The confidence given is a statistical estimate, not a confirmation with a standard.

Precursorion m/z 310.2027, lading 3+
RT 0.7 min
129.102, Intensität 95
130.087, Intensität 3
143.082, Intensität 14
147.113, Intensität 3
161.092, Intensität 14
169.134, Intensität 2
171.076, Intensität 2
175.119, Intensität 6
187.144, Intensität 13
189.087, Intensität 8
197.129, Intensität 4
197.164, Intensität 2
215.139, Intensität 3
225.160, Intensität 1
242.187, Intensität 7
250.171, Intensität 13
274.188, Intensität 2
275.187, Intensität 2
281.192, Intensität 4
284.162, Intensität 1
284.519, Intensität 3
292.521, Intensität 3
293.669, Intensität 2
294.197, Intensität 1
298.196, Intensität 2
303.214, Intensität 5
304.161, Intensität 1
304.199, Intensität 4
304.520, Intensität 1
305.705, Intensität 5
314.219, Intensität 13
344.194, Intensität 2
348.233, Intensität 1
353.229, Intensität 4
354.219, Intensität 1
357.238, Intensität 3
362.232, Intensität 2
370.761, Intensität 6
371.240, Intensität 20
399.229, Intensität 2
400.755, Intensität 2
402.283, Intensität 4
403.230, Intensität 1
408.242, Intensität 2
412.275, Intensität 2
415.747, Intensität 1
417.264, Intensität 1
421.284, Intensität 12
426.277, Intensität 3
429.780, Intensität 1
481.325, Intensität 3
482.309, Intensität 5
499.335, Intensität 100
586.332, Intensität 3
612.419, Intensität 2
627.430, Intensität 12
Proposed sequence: STLKPVRK
Confidence in the match: highly likely, 90%
Elemental formula: C41H77N13O11; Intensity explained: 80%; Bonds covered: 7 of 7; Precursor neutral mass: 927.586 Da; Residues the ladder does not order: none
Fragment assignments:
y1 147.113
y2 303.214
y3 402.283
y4 499.335
y4^2+ 250.171
y5 627.430
y5^2+ 314.219
y6^2+ 370.761
y7^2+ 421.284
y7^3+ 281.192
b2 189.087
y1-H2O 129.102
y1-NH3 130.087
y4-H2O 481.325
y4-NH3 482.309
y5-NH3^2+ 305.705
y7-H2O^2+ 412.275
b2-H2O 171.076
b3-H2O 284.162
a2 161.092
p-H2O^3+ 304.199
internal PV-CO 169.134
internal TL-CO 187.144
internal PV 197.129
internal TL 215.139
internal LK 242.187
internal PVR 353.229

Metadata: Protease used: trypsin. The fragmentation method was HCD.